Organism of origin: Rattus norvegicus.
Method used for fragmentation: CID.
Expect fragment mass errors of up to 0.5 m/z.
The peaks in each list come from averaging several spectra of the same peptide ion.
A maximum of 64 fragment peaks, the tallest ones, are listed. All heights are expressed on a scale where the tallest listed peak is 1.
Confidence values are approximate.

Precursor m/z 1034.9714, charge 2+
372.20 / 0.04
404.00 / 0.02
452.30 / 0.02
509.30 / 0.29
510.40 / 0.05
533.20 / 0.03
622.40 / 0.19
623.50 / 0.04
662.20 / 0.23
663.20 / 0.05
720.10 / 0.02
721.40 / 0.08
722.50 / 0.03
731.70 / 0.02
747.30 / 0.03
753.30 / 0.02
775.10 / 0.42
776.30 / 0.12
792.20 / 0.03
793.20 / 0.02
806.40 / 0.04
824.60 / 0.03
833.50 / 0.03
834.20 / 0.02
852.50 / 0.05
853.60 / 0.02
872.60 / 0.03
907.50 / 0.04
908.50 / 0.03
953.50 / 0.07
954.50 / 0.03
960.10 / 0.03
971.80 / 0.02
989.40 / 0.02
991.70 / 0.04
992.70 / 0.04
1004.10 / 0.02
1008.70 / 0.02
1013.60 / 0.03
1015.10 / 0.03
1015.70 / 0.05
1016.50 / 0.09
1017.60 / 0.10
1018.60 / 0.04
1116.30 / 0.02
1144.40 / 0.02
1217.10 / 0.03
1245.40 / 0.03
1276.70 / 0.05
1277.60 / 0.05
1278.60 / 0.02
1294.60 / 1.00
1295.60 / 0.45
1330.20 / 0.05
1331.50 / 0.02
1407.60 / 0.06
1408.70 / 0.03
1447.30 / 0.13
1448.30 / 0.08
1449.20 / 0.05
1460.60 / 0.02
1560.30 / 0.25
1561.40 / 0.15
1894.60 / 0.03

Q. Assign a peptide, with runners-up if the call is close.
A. C(pyrocam)FIEEIPDETMVIGNYR, 99%

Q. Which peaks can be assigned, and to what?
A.
- 404.00: b3+
- 452.30: y3+
- 509.30: y4+
- 510.40: y4+ iso1
- 533.20: b4+
- 622.40: y5+
- 623.50: y5+ iso1
- 662.20: b5+
- 663.20: b5+ iso1
- 721.40: y6+
- 722.50: y6+ iso1
- 747.30: a6+
- 775.10: b6+
- 833.50: y14++
- 852.50: y7+
- 853.60: y7+ iso1
- 953.50: y8+
- 954.50: y8+ iso1
- 1116.30: b9+
- 1276.70: y11-H2O+
- 1294.60: y11+
- 1295.60: y11+ iso1
- 1407.60: y12+
- 1408.70: y12+ iso1
- 1447.30: b12+
- 1448.30: b12+ iso1

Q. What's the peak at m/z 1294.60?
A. The peak at m/z 1294.60 is assigned to y11+, which represents the last 11 residues (PDETMVIGNYR), charge 1+.